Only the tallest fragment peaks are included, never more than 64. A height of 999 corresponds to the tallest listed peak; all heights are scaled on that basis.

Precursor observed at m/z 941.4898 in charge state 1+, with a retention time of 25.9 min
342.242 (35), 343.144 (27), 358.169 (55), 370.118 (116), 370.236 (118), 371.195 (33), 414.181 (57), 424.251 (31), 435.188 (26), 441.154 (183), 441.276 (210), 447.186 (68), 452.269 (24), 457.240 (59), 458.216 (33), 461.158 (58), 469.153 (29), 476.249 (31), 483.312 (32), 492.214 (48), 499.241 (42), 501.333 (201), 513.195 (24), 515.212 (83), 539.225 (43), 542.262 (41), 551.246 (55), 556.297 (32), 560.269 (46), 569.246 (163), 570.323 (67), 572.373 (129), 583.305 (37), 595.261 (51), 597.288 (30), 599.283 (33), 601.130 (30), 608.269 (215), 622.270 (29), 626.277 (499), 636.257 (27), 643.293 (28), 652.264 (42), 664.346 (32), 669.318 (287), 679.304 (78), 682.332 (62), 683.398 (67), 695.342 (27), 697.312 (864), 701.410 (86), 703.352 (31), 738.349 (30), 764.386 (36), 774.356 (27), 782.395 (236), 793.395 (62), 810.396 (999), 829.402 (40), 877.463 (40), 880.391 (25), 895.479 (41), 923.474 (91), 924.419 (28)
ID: [-17.0265]-QEEAKGALL
Estimated confidence: confident
Molecular formula: C41H68N10O15; Precursor error: -4.3 ppm; Bond coverage: 7 of 8; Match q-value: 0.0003; Protein: Death-associated protein kinase 3 (DAPK3, O43293); Location: 396-404; Organism: Homo sapiens; Residues the ladder does not order: Q1-E2
Fragment matches:
m/z 501.333: y5
m/z 572.373: y6
m/z 701.410: y7
m/z 370.118: b3
m/z 441.154: b4
m/z 569.246: b5
m/z 626.277: b6
m/z 697.312: b7
m/z 810.396: b8
m/z 683.398: y7-H2O
m/z 551.246: b5-H2O
m/z 608.269: b6-H2O
m/z 679.304: b7-H2O
m/z 669.318: a7
m/z 782.395: a8
m/z 923.474: precursor-H2O
m/z 370.236: int. KGAL
m/z 458.216: int. EEAK

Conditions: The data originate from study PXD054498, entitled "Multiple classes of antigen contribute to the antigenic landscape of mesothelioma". Species sampled: Homo sapiens. Conditions of this sample: material: pleural effusion cells; clinical group: epithelioid malignant pleural mesothelioma; extract: HLA class I peptides (W6/32 immunoprecipitation). No protease was used to prepare these peptides. The spectra were recorded on Bruker Daltonics timsTOF series.